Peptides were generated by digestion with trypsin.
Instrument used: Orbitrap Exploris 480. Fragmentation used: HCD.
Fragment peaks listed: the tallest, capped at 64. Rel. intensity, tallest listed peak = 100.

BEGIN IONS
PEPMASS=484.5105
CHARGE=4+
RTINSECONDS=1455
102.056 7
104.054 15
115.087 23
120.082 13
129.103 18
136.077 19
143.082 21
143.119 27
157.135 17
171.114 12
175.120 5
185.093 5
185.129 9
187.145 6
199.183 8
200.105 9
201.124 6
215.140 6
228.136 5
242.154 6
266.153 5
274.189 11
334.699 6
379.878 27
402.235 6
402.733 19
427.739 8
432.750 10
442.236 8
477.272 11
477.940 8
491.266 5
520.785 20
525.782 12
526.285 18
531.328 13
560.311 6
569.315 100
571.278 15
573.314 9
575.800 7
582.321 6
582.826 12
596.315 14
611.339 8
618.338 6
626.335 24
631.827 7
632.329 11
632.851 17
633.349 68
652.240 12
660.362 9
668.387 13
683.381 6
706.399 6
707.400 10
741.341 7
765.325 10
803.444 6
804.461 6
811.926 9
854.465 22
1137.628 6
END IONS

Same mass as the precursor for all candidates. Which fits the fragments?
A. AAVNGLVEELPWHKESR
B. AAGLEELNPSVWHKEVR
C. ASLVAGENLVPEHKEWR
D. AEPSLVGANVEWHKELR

Final answer: B, AAGLEELNPSVWHKEVR. Matched ions (b and y): 3 for A, 18 for B, 2 for C and 2 for D.

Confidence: secure
Annotated peaks:
immonium E	102.056
a2	115.087
b2	143.082
internal-GL-CO	143.119
internal-GL	171.114
y1	175.120
internal-PS	185.093
b3	200.105
internal-LN	228.136
y2	274.189
y5(2+)	334.699
y9(3+)	379.878
y6(2+)	427.739
b5	442.236
y7(2+)	477.272
y8(2+)	520.785
y4	531.328
y9-H2O(2+)	560.311
y9(2+)	569.315
b6	571.278
y10(2+)	626.335
y5	668.387
y13(2+)	811.926
y6	854.465
y9	1137.628